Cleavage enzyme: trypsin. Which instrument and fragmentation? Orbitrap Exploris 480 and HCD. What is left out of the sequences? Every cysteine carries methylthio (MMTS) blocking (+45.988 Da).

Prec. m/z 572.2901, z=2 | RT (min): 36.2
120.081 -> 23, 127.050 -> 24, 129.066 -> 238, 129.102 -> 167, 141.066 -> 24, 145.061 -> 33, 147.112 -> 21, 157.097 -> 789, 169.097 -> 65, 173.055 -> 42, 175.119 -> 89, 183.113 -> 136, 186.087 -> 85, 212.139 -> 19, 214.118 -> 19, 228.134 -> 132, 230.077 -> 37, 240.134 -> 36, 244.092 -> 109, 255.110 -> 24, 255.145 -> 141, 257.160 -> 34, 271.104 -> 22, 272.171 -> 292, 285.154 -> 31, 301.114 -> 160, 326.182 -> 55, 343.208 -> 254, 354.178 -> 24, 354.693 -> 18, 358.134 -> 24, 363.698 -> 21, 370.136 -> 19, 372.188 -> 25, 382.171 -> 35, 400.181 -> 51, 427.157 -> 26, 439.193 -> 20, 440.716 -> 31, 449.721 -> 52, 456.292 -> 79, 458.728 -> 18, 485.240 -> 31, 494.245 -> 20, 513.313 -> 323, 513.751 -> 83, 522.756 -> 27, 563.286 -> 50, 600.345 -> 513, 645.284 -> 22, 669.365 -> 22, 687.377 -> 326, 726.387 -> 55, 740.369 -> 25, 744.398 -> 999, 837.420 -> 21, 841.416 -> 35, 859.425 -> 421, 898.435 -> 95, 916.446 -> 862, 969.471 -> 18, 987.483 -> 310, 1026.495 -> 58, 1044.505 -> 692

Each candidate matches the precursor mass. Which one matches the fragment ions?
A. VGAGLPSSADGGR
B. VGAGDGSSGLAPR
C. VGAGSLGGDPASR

B: VGAGDGSSGLAPR. The number of matched b and y ions is 13 for A, 20 for B and 13 for C.

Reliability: 99%
Interpreted peaks: y8 at 744.398, y10 at 916.446, b2 at 157.097, y12 at 1044.505, y6 at 600.345, y9 at 859.425, y7 at 687.377, y5 at 513.313, y11 at 987.483, y2 at 272.171, y3 at 343.208, internal-GA at 129.066, a2 at 129.102, internal-GAGD at 301.114, y2-NH3 at 255.145, b3 at 228.134, internal-AGD at 244.092, y10-H2O at 898.435, y1 at 175.119, internal-GAG at 186.087, y12-H2O^2+ at 513.751, y4 at 456.292, internal-AP at 169.097, y12-H2O at 1026.495, y8-H2O at 726.387, y3-NH3 at 326.182, y10-H2O^2+ at 449.721, b5 at 400.181, p-H2O^2+ at 563.286, internal-GD at 173.055, internal-GDG at 230.077, b5-H2O at 382.171, y9-H2O at 841.416, a4 at 257.160, internal-GS at 145.061, b4 at 285.154, y11-H2O^2+ at 485.240, y12^2+ at 522.756, a5 at 372.188, internal-GS-H2O at 127.050, y7-H2O at 669.365, y8-H2O^2+ at 363.698, y11^2+ at 494.245, b6-H2O at 439.193, y10^2+ at 458.728, b12 at 969.471